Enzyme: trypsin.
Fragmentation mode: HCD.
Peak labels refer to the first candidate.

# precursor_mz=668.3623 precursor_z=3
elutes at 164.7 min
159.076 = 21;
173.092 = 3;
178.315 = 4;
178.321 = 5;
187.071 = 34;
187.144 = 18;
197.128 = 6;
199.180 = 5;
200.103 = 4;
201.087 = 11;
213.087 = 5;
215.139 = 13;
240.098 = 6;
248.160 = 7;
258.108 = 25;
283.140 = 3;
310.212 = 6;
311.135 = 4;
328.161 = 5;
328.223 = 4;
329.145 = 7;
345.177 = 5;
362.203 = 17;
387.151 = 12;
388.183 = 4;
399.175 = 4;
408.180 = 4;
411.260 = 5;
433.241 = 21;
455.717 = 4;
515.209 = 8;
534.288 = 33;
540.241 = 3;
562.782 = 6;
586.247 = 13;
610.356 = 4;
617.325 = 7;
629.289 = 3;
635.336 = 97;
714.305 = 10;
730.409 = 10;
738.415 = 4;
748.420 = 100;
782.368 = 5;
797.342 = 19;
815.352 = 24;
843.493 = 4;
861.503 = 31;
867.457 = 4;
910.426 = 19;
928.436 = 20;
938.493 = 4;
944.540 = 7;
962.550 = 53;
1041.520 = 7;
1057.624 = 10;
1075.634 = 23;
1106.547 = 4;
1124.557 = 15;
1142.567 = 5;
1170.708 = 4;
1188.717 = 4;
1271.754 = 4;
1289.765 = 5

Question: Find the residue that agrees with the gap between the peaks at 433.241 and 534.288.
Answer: Taking the difference yields 101.047, in agreement with threonine (T), residue mass 101.048.

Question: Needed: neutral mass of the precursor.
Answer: 2002.065 Da, where the mass equals 3 times (m/z − 1.00728).

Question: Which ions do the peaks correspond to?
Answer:
m/z 248.160: y2 +TK
m/z 362.203: y3 +N
m/z 433.241: y4 +A
m/z 534.288: y5 +T
m/z 635.336: y6 +T
m/z 748.420: y7 +L
m/z 861.503: y8 +I
m/z 962.550: y9 +T
m/z 1075.634: y10 +L
m/z 1188.717: y11 +L
m/z 1289.765: y12 +T
m/z 187.071: b2 +DA
m/z 258.108: b3 +A
m/z 387.151: b4 +E
m/z 515.209: b5 +Q
m/z 586.247: b6 +A
m/z 714.305: b7 +Q
m/z 815.352: b8 +T
m/z 928.436: b9 +L
m/z 1041.520: b10 +L
m/z 1142.567: b11 +T
m/z 345.177: y3-17
m/z 173.092: y3-17^2+
m/z 617.325: y6-18
m/z 730.409: y7-18
m/z 843.493: y8-18
m/z 1057.624: y10-18
m/z 1170.708: y11-18
m/z 1271.754: y12-18
m/z 240.098: b3-18
m/z 797.342: b8-18
m/z 910.426: b9-18
m/z 1124.557: b11-18
m/z 159.076: a2
m/z 187.144: TL-28 internal
m/z 197.128: TL-18 internal
m/z 200.103: QA internal
m/z 201.087: AE internal
m/z 215.139: TL internal
m/z 310.212: TLL-18 internal
m/z 311.135: AEQ-18 internal
m/z 328.161: QAQ internal
m/z 328.223: TLL internal
m/z 329.145: AEQ internal
m/z 388.183: TTAN internal

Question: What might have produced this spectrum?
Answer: DAAEQAQTLLTILTTANTK (0.99)

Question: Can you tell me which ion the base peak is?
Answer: m/z 748.420, ion y7, the last 7 residues (LTTANTK), charge 1+.